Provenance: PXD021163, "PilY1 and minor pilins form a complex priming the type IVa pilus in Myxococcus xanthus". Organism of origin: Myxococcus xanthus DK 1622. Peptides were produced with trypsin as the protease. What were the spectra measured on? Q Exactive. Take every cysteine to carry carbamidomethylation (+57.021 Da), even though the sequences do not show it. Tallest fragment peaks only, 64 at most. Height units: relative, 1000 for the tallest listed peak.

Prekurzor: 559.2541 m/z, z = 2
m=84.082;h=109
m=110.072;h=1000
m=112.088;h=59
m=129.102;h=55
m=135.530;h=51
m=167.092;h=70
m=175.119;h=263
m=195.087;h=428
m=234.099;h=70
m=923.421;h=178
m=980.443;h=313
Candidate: HGSGPYATGDR (90%)
Elemental formula: C46H68N16O17; Monoisotopic mass: 1116.4948 Da; Explained intensity: 89%; Cleavages seen: 3 of 10; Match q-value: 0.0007; Protein's organism: Myxococcus xanthus; Order not shown by the fragments: S3-D10
Annotation:
175.119 → y1 +R
923.421 → y9
980.443 → y10 +G
195.087 → b2 +HG
167.092 → a2
110.072 → immonium H
112.088 → immonium R-NH3